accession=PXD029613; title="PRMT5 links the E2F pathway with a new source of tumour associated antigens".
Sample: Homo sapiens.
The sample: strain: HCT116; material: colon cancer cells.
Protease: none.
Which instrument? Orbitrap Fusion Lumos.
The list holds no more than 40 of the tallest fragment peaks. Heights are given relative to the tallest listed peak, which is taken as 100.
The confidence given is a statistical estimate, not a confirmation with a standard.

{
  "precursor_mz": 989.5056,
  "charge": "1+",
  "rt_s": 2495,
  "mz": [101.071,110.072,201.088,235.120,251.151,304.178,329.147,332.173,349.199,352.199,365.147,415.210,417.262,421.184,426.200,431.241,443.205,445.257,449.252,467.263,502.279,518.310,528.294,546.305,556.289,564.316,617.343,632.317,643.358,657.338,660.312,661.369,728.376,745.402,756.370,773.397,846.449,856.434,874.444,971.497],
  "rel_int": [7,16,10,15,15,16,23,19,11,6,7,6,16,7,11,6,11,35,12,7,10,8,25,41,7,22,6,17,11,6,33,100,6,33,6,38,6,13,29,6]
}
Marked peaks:
- y4+, 467.263
- y5+ +P, 564.316
- y6+ +P, 661.369
- b2+ +AE, 201.088
- b3+ +Q, 329.147
- b4+ +P, 426.200
- b6+ +PH, 660.312
- b7+ +L, 773.397
- b8+ +T, 874.444
- y4-H2O+, 449.252
- y5-H2O+, 546.305
- y6-H2O+, 643.358
- b7-NH3+, 756.370
- b8-H2O+, 856.434
- a6+, 632.317
- a7+, 745.402
- a8+, 846.449
- precursor-H2O+, 971.497
- internal PH, 235.120
- internal HL, 251.151
- internal PPH, 332.173
- internal HLT, 352.199
- internal PPHL, 445.257
- imm(Q), 101.071
- imm(H), 110.072
Ranked matches:
- AEQPPHLTP, 0.99
Chemical formula: C44H68N12O14
Calculated mass: 988.4978 Da
Mass error: +0.5 ppm
Intensity explained: 78%
Backbone bonds with an ion: 7 of 8
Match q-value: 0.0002
From protein: Phosphoserine phosphatase (PSPH, P78330)
Position in protein: 81-89
Protein's organism: Homo sapiens
Precursor neutral mass: 988.498 Da
Residues whose order the peaks leave open: A1-E2